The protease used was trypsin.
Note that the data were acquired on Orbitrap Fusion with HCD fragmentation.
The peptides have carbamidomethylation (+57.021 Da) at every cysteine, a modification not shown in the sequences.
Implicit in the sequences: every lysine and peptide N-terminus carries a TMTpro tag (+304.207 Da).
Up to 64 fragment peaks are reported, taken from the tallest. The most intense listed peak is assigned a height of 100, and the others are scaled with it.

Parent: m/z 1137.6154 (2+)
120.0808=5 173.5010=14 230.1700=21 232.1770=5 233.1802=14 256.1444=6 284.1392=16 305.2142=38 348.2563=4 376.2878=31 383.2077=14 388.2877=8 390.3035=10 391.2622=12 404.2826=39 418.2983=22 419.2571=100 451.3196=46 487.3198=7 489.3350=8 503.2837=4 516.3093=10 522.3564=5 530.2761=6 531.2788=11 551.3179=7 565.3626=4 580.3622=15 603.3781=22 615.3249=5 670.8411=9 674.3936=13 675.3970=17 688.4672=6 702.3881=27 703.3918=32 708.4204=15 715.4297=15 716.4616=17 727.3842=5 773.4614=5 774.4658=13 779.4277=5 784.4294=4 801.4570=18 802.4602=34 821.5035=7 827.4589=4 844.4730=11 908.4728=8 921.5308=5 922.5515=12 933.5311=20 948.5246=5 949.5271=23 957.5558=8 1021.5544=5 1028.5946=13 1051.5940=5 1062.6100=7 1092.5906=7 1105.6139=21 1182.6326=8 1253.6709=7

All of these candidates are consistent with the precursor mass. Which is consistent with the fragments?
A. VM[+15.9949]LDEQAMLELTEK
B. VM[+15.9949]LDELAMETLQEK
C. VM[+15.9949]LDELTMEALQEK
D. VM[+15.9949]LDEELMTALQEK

B.

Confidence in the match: secure
Matched peaks:
451.3196 → y1
580.3622 → y2
708.4204 → y3
821.5035 → y4
922.5515 → y5
1051.5940 → y6
1182.6326 → y7
1253.6709 → y8
404.2826 → b1
551.3179 → b2
779.4277 → b4
908.4728 → b5
1021.5544 → b6
1092.5906 → b7
487.3198 → b2-CH4SO
715.4297 → b4-CH4SO
844.4730 → b5-CH4SO
957.5558 → b6-CH4SO
1028.5946 → b7-CH4SO
376.2878 → a1
1105.6139 → precursor-CH4SO 2+
305.2142 → intact tag